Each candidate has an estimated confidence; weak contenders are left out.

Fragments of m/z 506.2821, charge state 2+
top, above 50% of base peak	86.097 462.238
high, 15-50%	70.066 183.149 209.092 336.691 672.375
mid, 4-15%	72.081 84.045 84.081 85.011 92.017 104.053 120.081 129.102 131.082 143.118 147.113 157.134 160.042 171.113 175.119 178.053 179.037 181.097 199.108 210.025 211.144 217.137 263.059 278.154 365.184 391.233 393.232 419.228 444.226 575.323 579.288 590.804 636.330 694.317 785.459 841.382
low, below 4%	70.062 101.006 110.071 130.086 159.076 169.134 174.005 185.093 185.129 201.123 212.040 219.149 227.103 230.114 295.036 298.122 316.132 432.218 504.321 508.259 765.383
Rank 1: EPLPLPSMK - secure, 99%
Modifications: none
Chemical formula: C46H78N10O13S
Calculated monoisotopic mass: 1010.5471 Da
Error: +2.6 ppm
Bond coverage: 7 of 8
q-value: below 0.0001
Protein: Thymidylate synthase (thyA, Q9I6F1)
Precursor neutral mass: 1010.550 Da
Annotation: 70.066 [imm P], 84.045 [imm E-H2O], 84.081 [imm K-NH3], 86.097 [imm L/I], 104.053 [imm M], 129.102 [y1-H2O], 130.086 [y1-NH3], 147.113 [y1], 183.149 [int(PL-CO)], 185.093 [int(PS)], 199.108 [a2], 209.092 [b2-H2O], 211.144 [int(PL)], 227.103 [b2], 278.154 [y2], 298.122 [int(PSM-H2O)], 316.132 [int(PSM)], 336.691 [y6^2+], 365.184 [y3], 393.232 [y7^2+], 419.228 [b4-H2O], 444.226 [y4-H2O], 462.238 [y4], 575.323 [y5], 672.375 [y6], 785.459 [y7]

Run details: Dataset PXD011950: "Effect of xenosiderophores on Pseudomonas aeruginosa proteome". Origin (species): Pseudomonas aeruginosa PAO1. Sample details: strain: PAO1; material: cell lysate; medium: iron-starvation medium. Enzymatic digestion was performed using trypsin. The instrument in this experiment was Q Exactive.